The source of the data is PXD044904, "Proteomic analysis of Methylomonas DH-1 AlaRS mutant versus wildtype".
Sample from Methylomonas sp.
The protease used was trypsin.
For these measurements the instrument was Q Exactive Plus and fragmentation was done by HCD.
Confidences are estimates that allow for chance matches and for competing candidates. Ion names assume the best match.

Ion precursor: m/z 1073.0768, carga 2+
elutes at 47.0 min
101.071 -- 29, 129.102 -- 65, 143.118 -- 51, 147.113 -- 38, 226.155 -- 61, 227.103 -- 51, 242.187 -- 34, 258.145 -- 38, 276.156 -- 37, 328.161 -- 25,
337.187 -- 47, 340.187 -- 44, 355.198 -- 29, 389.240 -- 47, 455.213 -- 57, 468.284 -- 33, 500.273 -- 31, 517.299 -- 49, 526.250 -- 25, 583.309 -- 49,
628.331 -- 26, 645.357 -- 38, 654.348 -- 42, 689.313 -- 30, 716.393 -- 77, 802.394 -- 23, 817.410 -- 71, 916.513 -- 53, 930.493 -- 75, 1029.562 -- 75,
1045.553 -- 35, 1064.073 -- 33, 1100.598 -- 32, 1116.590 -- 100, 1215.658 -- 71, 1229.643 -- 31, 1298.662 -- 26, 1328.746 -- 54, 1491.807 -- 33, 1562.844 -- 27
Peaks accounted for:
147.113,y1
276.156,y2
389.240,y3
517.299,y4
645.357,y5
716.393,y6
916.513,y8
1045.553,y9
1116.590,y10
1215.658,y11
1328.746,y12
1491.807,y13
1562.844,y14
226.155,b2
355.198,b3
468.284,b4
583.309,b5
654.348,b6
817.410,b7
930.493,b8
1029.562,b9
1100.598,b10
1229.643,b11
129.102,y1-H2O
258.145,y2-H2O
500.273,y4-NH3
628.331,y5-NH3
337.187,b3-H2O
1298.662,b12-H2O
1064.073,p-H2O++
227.103,internal PE
328.161,internal AQQ
340.187,internal PEL
455.213,internal PELD
526.250,internal PELDA
689.313,internal PELDAY
101.071,immonium Q
Candidates, best first:
1. KPELDAYLVAESIAQQLEK (prob. 99%)
Modifications: none
Molecular formula: C96H157N23O32
Mass error: +1.2 ppm
Cleavages seen: 16 of 18
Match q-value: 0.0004